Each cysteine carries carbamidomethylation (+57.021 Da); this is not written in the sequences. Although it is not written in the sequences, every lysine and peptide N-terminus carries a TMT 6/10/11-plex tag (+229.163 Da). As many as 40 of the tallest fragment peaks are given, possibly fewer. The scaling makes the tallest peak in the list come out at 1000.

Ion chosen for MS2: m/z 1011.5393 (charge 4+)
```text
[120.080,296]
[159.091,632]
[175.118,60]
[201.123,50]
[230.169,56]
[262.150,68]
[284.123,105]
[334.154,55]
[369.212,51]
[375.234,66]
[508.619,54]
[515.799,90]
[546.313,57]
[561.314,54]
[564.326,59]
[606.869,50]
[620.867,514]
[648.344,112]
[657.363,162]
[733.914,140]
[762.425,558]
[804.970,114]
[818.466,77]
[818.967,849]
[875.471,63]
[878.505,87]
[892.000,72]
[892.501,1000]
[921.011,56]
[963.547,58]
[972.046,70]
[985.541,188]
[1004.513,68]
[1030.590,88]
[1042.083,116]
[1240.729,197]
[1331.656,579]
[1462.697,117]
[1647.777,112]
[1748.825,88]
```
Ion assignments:
ion	m/z
y1 +R	175.12
y2 +S	262.15
y3 +L	375.23
y4 +W	561.31
y5 +S	648.34
y7 +QV	875.47
y8 +E	1004.51
y11 +PTE	1331.66
y12 +M	1462.70
y14 +GQ	1647.78
y15 +T	1748.83
b6	1030.59
b6++	515.80
b7++ +P	564.33
b8 +L	1240.73
b8++	620.87
b10++ +PE	733.91
b11++ +G	762.43
b12++ +L	818.97
b13++ +F	892.50
b14++ +W	985.54
b15++ +L	1042.08
int. VT	201.12
int. PEG	284.12
int. FW	334.15
Imm-F	120.08
Imm-W	159.09
intact tag	230.17
Candidate: AKGGEEPLPEGLFWLLVTGQMPTEEQVSWLSR
Match probability: 0.99
Mods: only the fixed ones | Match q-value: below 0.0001 | Protein: Citrate synthase, mitochondrial (Cs, Q9CZU6) | Location: 108-139 | Order taken from the database: A1-E6, P9-E10, L16-V17, G19-Q20, P22-E24, Q26-V27

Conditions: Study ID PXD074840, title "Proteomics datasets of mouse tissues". The sample comes from Mus musculus. Recorded for this sample: strain: C57BL/6N; sex: male and female mixed in TMT set. The digest was prepared with trypsin. Instrument used: Orbitrap Exploris 240. Fragmentation used: HCD.